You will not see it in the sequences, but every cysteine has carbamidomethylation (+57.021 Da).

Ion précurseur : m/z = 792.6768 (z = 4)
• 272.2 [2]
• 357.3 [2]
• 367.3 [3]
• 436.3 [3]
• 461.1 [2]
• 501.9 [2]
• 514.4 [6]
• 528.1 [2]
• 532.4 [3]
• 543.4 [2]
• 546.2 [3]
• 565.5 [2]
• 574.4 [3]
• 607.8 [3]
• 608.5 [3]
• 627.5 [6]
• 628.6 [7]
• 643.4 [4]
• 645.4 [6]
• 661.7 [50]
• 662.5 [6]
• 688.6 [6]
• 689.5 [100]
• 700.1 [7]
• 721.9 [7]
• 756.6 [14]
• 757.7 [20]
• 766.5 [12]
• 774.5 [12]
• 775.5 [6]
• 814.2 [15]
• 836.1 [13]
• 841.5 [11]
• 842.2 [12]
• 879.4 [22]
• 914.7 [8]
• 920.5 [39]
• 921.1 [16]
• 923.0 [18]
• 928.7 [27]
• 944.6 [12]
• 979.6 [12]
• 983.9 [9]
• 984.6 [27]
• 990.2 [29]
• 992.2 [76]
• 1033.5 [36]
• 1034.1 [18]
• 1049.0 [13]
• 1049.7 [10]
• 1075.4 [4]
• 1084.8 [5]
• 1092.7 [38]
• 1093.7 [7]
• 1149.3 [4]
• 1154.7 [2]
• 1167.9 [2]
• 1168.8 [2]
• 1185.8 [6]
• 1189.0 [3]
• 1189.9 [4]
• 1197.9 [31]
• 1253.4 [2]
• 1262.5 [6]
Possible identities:
* TVALFIEPISNPQMIAIDVK(+8)PYYQLCK(+8) (high)
Calculated mass: 3166.6781 Da | Share of listed intensity explained: 55% | Bonds covered: 15 of 26 | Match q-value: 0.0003 | Protein: homocysteine desulfhydrase (NWMN_0351, A0A0H3KEB2) | Species: Staphylococcus aureus | Order taken from the database: T1-V2, P12-Q13, I17-K20, P21-K27
Ions assigned: 992.2 [y16^2+], 661.7 [y16^3+], 1092.7 [y18^2+], 1197.9 [y20^2+], 990.2 [y25^3+], 984.6 [b9], 928.7 [y23^3+], 879.4 [y14^2+], 757.7 [y12^2+], 814.2 [y13^2+], 756.6 [b7-H2O], 1049.0 [y17^2+], 774.5 [b7], 766.5 [y19^3+], 979.6 [y7], 842.2 [y21^3+], 721.9 [y11^2+], 645.4 [b6], 627.5 [b6-H2O], 775.5 [b7 iso1], 1262.5 [y21^2+], 1185.8 [b11], 514.4 [b5-H2O], 1149.3 [y19^2+], 532.4 [b5], 367.3 [b4-H2O], 272.2 [b3]

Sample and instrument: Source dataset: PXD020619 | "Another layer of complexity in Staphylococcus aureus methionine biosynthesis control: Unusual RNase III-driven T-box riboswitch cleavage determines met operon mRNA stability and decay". Organism: Staphylococcus aureus subsp. aureus str. Newman. Recorded for this sample: strain: Newman; material: cells; medium: chemically defined medium without methionine; treatment: methionine addition after methionine deprivation; dose: 10 mM methionine. Protease used: trypsin. Fragments were measured at unit resolution, so match them within 0.5 m/z.